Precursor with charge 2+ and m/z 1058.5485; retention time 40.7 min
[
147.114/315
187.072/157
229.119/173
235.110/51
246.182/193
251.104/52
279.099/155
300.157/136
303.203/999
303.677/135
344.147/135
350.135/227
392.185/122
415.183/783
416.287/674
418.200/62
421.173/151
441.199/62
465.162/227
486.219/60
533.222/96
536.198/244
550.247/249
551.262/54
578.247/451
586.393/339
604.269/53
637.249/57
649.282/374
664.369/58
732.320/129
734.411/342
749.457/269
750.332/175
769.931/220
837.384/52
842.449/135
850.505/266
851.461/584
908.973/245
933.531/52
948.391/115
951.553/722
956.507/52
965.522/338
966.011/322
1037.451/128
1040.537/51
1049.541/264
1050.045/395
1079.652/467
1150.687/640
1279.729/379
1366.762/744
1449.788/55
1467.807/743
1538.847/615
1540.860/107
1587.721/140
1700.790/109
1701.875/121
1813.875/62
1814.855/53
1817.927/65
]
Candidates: {"ADIDYATSEAKTTYGIIGVK": "99%"}
Mods: none
Chemical formula: C94H150N22O33
Theoretical neutral mass: 2115.0736 Da
Precursor mass error: +4.2 ppm
Explained intensity: 85%
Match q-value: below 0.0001
Precursor neutral mass: 2115.082 Da
Order taken from the database: A1-D2
Ion assignments: {"147.114": "y1", "187.072": "b2", "229.119": "internal DI", "235.110": "internal YA", "246.182": "y2", "251.104": "internal DY-CO", "279.099": "internal DY", "300.157": "b3", "303.203": "y3", "344.147": "internal DID", "350.135": "internal DYA", "392.185": "internal IDY", "415.183": "b4", "416.287": "y4", "578.247": "b5", "586.393": "y6", "649.282": "b6", "732.320": "b7-H2O", "734.411": "y14(2+)", "749.457": "y7", "750.332": "b7", "769.931": "y15(2+)", "842.449": "y16-H2O(2+)", "850.505": "y8", "851.461": "y16(2+)", "908.973": "y17(2+)", "948.391": "b9-H2O", "951.553": "y9", "956.507": "y18-H2O(2+)", "965.522": "y18(2+)", "1037.451": "b10", "1049.541": "precursor-H2O(2+)", "1050.045": "precursor-H2O(2+) 13C", "1079.652": "y10", "1150.687": "y11", "1279.729": "y12", "1366.762": "y13", "1449.788": "y14-H2O", "1467.807": "y14", "1538.847": "y15", "1587.721": "b15", "1813.875": "b17"}

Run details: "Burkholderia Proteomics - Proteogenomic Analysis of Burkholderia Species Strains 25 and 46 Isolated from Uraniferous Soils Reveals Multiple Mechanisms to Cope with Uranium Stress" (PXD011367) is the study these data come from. Sample origin: Burkholderia sp. H5.7(2011). Cell pellets lysed in SDS buffer with freeze-thaw and bead beating; SDS-PAGE lanes cut into four sections, in-gel trypsin digestion; nanoLC C18 60 min gradient, Q Exactive HF data-dependent MS/MS; three technical replicates. Sample conditions: strain: SRS-46; genome: SAMN08567954; material: cells; treatment: untreated (no uranium); dose: 0 µM uranium; time: 1 day; medium: 4 M medium with 0.04% yeast extract. Protein cleavage by trypsin.